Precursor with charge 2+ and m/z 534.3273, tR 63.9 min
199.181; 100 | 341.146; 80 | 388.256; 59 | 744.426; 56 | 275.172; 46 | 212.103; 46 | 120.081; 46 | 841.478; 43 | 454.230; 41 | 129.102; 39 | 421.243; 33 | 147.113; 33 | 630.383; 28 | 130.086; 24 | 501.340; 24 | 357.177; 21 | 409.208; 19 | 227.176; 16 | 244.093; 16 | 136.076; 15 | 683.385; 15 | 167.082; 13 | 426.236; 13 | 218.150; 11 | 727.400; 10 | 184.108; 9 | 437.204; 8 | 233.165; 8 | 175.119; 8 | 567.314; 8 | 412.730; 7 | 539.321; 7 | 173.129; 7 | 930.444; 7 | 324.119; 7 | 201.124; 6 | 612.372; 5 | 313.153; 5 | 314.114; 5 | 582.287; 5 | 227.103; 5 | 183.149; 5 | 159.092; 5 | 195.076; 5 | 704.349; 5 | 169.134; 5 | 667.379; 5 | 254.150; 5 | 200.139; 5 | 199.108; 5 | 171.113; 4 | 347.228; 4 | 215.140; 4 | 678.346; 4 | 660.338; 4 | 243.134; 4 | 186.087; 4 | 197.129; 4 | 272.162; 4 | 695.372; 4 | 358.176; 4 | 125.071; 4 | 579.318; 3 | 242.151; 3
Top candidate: LLPNEILGAK
Assignment confidence: 0.99
Runners-up: none found
PTMs: none
Formula: C49H86N12O14
Precursor error: +1.3 ppm
Matched intensity: 75%
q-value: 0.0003
Source protein: Pyrrolidone-carboxylate peptidase (pcp, Q73RB6)
Protein positions: 25-34
Observed mass: 1066.640 Da
Stretches of unproven order: none
Peak assignments: 129.102 -> y1-H2O | 130.086 -> y1-NH3 | 147.113 -> y1 | 171.113 -> internal-LG | 184.108 -> internal-PN-CO | 199.181 -> a2 | 200.139 -> y2-H2O | 201.124 -> y2-NH3 | 212.103 -> internal-PN | 215.140 -> internal-EI-CO | 218.150 -> y2 | 227.176 -> b2 | 242.151 -> internal-LGA | 243.134 -> internal-EI | 244.093 -> internal-NE | 275.172 -> y3 | 341.146 -> internal-PNE | 357.177 -> internal-NEI | 388.256 -> y4 | 412.730 -> y8-NH3^2 | 421.243 -> y8^2 | 454.230 -> internal-LPNE | 501.340 -> y5 | 539.321 -> a5 | 567.314 -> b5 | 612.372 -> y6-H2O | 630.383 -> y6 | 727.400 -> y7-NH3 | 744.426 -> y7 | 841.478 -> y8

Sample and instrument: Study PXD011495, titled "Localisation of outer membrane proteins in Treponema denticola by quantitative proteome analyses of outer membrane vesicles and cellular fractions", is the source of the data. The sample derives from Treponema denticola ATCC 35405. Cleaved with trypsin. The fragmentation method was HCD, and the measurements were made on Q Exactive.